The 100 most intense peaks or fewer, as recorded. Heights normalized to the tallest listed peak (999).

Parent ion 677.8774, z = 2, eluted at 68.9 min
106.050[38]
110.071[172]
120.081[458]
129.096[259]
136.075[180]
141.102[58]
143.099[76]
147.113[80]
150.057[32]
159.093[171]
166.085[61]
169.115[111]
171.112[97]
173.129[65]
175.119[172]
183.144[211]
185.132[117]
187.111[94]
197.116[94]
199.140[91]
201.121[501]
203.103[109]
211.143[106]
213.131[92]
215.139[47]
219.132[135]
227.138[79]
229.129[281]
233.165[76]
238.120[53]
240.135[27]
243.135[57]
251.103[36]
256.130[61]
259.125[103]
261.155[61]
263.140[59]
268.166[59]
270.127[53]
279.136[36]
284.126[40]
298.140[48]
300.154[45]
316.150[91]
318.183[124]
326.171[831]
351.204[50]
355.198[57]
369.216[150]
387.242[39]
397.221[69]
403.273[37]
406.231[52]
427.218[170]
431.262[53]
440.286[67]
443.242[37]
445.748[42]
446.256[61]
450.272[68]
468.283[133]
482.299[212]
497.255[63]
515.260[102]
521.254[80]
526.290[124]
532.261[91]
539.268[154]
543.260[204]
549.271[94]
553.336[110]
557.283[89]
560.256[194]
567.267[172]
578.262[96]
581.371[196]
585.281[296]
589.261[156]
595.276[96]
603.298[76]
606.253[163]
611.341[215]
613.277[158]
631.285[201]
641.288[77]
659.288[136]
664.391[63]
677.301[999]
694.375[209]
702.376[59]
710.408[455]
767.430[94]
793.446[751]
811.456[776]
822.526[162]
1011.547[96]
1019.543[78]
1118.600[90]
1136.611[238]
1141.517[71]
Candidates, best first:
1) VPASLLETPIDLS (near certain, 99%)
Modifications: none
Chemical formula: C61H103N13O21
Error: +0.8 ppm
Explained intensity: 37%
Cleavages seen: 8 of 12
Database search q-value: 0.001
Precursor neutral mass: 1353.740 Da
Termini: one end was not made by the enzyme
Assignments: 106.05 = y1; 201.12 = y2-H2O; 219.13 = y2; 238.12 = internal-PAS-H2O; 256.13 = internal-PAS; 268.17 = b3; 316.15 = y3-H2O; 326.17 = internal-PID; 355.20 = b4; 369.22 = internal-PASL; 427.22 = internal-TPID; 440.29 = a5; 450.27 = b5-H2O; 468.28 = b5; 482.30 = internal-PASLL; 526.29 = y5-H2O; 581.37 = b6; 611.34 = internal-PASLLE; 710.41 = b7; 793.45 = b8-H2O; 811.46 = b8; 1118.60 = b11-H2O; 1136.61 = b11

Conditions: The digest was prepared with trypsin.